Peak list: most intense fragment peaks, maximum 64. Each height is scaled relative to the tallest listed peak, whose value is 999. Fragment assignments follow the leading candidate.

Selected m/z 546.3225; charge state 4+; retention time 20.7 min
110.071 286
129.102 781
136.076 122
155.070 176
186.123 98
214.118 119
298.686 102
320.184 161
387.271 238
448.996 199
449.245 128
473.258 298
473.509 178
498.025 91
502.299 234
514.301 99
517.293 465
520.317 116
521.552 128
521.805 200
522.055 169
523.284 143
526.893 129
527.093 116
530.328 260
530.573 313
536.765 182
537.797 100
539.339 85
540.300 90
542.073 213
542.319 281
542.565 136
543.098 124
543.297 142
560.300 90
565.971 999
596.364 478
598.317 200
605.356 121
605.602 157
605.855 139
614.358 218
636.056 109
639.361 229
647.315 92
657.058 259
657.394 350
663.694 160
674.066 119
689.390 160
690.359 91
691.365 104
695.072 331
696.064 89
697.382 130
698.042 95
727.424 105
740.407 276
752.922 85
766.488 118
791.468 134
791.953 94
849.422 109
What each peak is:
ion	m/z
imm. H	110.071
y1-H2O	129.102
a2	186.123
b2	214.118
y5++	298.686
b4	473.258
y18++++	521.552
y18++++ isotope	521.805
y18++++ 2nd isotope	522.055
y4	539.339
precursor-NH3++++	542.073
precursor-NH3++++ isotope	542.319
precursor-NH3++++ 2nd isotope	542.565
y5	596.364
y16+++	614.358
y17+++	657.058
y17+++ isotope	657.394
y18+++	695.072
y13++	727.424
y14++	791.468
Call: VNKMKKEGKLIM[+15.9949]GIGHRVK (probable)
Molecular formula: C95H172N30O24S2; Bonds covered: 8 of 18; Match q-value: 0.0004; Protein's organism: Homo sapiens; Neutral mass: 2181.261 Da; Order not fixed by the main ion series: E7-I14, H16-K19
Likely interfering peptide: GRSRSAQEPARKKQDPPVTHDLRV, 5+, precursor 546.50. Ions: y3 387.271, y4 502.299, y5 639.361, y6 740.407

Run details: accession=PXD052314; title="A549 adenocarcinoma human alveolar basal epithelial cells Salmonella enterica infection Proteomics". Organisms in this study: Escherichia coli and Homo sapiens. The sample: strain: A549; material: cells. Which protease was used? None; the peptides were measured undigested. Fragment spectra were generated by HCD and measured on Orbitrap Exploris 480.